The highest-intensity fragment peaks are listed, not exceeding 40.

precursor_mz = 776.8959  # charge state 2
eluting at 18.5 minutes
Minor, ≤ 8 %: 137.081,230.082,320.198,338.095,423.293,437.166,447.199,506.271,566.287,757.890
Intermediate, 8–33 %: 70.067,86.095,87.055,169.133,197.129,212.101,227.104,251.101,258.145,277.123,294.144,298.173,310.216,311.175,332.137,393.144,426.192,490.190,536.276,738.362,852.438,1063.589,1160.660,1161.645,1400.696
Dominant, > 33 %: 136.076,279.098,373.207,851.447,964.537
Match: YDNPVLLTTYPEK [confident]
Elemental formula: C72H109N15O23
Calculated mass: 1551.7821 Da
Matched intensity: 86%
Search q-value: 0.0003
Source protein: 33 kDa inner dynein arm light chain, axonemal (551085, A0A7M7R977)
Location: 19-31
Protein's organism: Apis mellifera
Neutral mass: 1551.777 Da
Ions assigned: [(373.21, "y3"), (536.28, "y4"), (738.36, "y6"), (851.45, "y7"), (964.54, "y8"), (1063.59, "y9"), (1160.66, "y10"), (279.10, "b2"), (393.14, "b3"), (490.19, "b4"), (258.15, "y2-H2O"), (251.10, "a2"), (169.13, "PV-CO internal"), (197.13, "PV internal"), (212.10, "NP internal"), (227.10, "PE internal"), (310.22, "PVL internal"), (311.18, "NPV internal"), (423.29, "PVLL internal"), (426.19, "DNPV internal"), (70.07, "imm. P"), (86.10, "imm. L/I"), (87.06, "imm. N"), (136.08, "imm. Y"), (137.08, "imm. Y 13C"), (852.44, "y7 13C"), (1161.65, "y10 13C")]

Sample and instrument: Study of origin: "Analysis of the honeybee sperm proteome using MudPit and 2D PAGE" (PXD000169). This sample is of Apis mellifera origin. Sample conditions: material: sperm; time: adult male, 2-3 weeks after emergence; method: MudPIT, strong cation exchange then C18, Agilent QTOF. Protease: trypsin.